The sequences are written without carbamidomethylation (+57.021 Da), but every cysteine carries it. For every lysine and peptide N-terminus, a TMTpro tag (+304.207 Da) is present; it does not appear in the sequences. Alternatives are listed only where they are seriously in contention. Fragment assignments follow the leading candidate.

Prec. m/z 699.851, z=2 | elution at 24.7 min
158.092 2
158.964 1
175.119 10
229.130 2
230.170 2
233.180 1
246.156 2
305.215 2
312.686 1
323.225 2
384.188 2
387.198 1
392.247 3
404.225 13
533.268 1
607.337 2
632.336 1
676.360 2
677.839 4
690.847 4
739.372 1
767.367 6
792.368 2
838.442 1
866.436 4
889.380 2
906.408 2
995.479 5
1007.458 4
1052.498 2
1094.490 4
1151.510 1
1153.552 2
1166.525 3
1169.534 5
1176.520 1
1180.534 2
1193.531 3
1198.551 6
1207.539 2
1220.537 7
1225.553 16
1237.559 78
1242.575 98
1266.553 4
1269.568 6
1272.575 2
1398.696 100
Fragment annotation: y(1) at 175.119, y(2) at 246.156, y(4) at 404.225, y(5) at 533.268, y(6) at 632.336, y(7) at 792.368, y(8) at 906.408, y(9) at 1007.458, b(1) at 392.247, b(3) at 607.337, b(4) at 767.367, b(5) at 866.436, b(6) at 995.479, b(7) at 1052.498, b(8) at 1153.552, y(1)-NH3 at 158.092, y(2)-NH3 at 229.130, y(4)-NH3 at 387.198, y(8)-NH3 at 889.380, a(4) at 739.372, a(5) at 838.442, parent-H2O^2 at 690.847, parent at 1398.696, cleaved tag at 305.215
Possible identities:
1. STNCVEGTAR (very high, 99%)
Formula: C49[13C]7H96N16[15N]2O21S | Monoisotopic mass: 1397.6894 Da | Share of listed intensity explained: 41% | Cleavage: one end was not made by the enzyme

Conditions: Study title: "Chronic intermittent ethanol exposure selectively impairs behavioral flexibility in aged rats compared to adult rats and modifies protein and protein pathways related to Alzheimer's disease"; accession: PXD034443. The biological source of the sample is Rattus norvegicus. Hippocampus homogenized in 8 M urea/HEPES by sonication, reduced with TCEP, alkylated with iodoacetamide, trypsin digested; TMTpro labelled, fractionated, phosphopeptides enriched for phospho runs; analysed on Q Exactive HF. Sample details: material: hippocampus; time: young adult (8 weeks old at start); tmt mix: ethanol gavage and water gavage rats; fraction: 13. Proteolytic enzyme: trypsin. The data come from Q Exactive HF.